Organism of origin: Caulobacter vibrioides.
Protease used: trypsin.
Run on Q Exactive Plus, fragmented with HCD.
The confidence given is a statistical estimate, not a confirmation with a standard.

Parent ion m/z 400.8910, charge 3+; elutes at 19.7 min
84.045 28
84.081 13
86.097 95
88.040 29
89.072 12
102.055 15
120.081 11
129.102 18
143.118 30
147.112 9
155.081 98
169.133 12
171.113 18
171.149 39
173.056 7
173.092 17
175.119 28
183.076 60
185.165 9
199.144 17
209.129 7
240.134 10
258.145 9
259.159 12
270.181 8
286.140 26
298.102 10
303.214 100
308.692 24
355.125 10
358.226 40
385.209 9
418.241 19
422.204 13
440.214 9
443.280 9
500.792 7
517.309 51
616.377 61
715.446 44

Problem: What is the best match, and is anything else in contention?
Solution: EADGIVVVDKR (prob. 99%)

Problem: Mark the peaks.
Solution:
  303.214 y_2
  86.097 imm. L/I
  616.377 y_5
  183.076 b_2-H2O
  517.309 y_4
  715.446 y_6
  358.226 y_6²⁺
  171.149 internal-VV-CO
  143.118 internal-GI-CO
  88.040 imm. D
  84.045 imm. E-H2O
  175.119 y_1
  286.140 internal-DGI
  308.692 y_5²⁺
  418.241 y_3
  171.113 internal-GI
  199.144 internal-VV
  173.092 a_2
  102.055 a_1
  84.081 imm. K-NH3
  259.159 y_4²⁺
  298.102 b_3-H2O
  355.125 b_4-H2O
  443.280 y_8²⁺
  385.209 internal-DGIV
  270.181 internal-GIV
  173.056 internal-DG
  500.792 y_9²⁺

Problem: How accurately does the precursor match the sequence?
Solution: +0.1 ppm, based on a calculated m/z of 400.8909.

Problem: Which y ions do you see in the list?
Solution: y1, y2, y3, y4, y5, y6, y8 and y9.

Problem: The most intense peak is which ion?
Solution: Peak m/z 303.214 -> y_2: the last 2 residues (KR), charge 1+.